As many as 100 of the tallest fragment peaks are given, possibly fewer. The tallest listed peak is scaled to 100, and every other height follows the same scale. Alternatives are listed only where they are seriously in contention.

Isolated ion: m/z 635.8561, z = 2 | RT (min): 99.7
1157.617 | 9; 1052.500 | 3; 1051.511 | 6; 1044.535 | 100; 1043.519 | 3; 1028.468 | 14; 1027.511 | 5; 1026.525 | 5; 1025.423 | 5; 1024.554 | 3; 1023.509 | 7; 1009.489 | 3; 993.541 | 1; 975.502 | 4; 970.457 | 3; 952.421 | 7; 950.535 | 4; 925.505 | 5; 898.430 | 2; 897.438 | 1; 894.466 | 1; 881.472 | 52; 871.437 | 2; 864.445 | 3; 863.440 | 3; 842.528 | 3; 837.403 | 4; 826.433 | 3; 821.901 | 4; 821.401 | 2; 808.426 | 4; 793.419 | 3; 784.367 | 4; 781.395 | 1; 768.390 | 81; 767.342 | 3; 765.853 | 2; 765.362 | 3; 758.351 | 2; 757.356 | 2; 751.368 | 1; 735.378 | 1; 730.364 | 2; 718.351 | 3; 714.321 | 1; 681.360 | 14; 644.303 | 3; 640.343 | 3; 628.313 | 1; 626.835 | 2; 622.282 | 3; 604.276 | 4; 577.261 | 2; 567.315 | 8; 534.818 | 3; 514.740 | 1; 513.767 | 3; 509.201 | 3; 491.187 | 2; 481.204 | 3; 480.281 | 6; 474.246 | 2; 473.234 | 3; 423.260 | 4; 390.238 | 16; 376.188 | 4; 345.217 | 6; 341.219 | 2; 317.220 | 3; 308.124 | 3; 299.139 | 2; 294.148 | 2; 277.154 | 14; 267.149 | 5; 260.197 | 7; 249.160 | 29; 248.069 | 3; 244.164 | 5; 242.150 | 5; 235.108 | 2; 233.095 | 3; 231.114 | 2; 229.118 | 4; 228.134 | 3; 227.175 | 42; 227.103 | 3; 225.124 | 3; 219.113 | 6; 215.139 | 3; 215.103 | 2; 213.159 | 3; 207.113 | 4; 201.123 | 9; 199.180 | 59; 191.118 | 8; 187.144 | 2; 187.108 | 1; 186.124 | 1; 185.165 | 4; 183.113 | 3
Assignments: 1044.535 -> y9; 768.390 -> y7; 199.180 -> a2; 881.472 -> y8; 227.175 -> b2; 249.160 -> internal-LY-28; 390.238 -> b3; 277.154 -> internal-LY; 681.360 -> y6; 201.123 -> internal-LS; 1157.617 -> y10; 567.315 -> y5; 260.197 -> y2; 480.281 -> y4; 1026.525 -> y9-18; 1027.511 -> y9-17; 423.260 -> y3; 376.188 -> y7-17^2; 864.445 -> y8-17; 513.767 -> y9-18^2; 183.113 -> internal-LS-18; 308.124 -> internal-SGY; 751.368 -> y7-17
Leading candidate: LLYLSNSGYLK
Assignment confidence: very high
Modifications: none
Calculated mass: 1269.6969 Da
Backbone bonds with an ion: 9 of 10
Protein's organism: Homo sapiens
Precursor neutral mass: 1269.698 Da
Order not fixed by the main ion series: L10-K11

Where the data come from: Species: Homo sapiens. Peptides were fragmented with HCD.